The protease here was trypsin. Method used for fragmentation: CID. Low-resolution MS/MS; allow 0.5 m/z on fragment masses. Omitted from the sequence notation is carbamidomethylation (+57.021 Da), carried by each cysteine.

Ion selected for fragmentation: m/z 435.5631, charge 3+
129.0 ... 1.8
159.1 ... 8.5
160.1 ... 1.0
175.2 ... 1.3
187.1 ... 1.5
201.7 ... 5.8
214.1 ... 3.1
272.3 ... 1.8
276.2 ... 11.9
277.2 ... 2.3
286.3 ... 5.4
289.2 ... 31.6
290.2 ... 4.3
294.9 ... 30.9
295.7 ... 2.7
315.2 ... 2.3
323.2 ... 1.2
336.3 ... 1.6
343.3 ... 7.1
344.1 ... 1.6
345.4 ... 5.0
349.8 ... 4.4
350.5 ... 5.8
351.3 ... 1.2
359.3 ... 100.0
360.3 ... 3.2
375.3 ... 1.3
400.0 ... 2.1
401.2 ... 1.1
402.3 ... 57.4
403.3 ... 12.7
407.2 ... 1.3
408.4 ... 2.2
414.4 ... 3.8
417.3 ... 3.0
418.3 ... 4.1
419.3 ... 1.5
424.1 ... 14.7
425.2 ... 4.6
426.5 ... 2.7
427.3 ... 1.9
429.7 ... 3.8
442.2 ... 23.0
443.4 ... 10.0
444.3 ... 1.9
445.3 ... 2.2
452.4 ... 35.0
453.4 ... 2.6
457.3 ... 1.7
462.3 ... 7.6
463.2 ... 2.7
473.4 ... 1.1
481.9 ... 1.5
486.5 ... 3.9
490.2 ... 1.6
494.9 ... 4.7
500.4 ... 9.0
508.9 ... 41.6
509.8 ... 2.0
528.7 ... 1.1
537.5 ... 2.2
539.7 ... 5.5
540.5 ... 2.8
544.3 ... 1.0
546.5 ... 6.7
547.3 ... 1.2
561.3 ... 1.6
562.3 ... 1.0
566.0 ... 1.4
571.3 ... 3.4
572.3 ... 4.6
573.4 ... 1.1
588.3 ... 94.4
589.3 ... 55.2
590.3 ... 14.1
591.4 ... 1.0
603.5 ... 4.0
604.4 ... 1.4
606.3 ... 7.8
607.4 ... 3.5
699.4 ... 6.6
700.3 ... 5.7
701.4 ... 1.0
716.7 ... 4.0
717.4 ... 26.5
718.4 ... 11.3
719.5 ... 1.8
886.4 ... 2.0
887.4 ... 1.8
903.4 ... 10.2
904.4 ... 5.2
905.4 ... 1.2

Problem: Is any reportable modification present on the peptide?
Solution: No, nothing to report.

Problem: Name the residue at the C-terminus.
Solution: R, arginine.

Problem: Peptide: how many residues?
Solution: 10 amino acid residues.

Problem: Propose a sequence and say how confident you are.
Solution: VNEVFQWLNR 0.99

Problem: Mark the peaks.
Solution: imm. W at 159.1 | b2 at 214.1 | y2 at 289.2 | y4^2+ or b5^2+ at 294.9 | a3 at 315.2 | b3 at 343.3 | y3 at 402.3 | y3 13C at 403.3 | b4 at 442.2 | b7^2+ at 452.4 | b8^2+ at 508.9 | y8^2+ at 546.5 | b5-NH3 at 572.3 | b5-NH3 13C at 573.4 | y4 at 588.3 | y9^2+ at 603.5 | b6 at 717.4 | b6 13C at 718.4 | b7 at 903.4 | b7 13C at 904.4

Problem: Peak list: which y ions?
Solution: y2, y3, y4, y8 and y9.

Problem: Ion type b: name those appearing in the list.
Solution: b2, b3, b4, b6, b7 and b8.

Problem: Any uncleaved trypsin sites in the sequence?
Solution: Zero missed sites.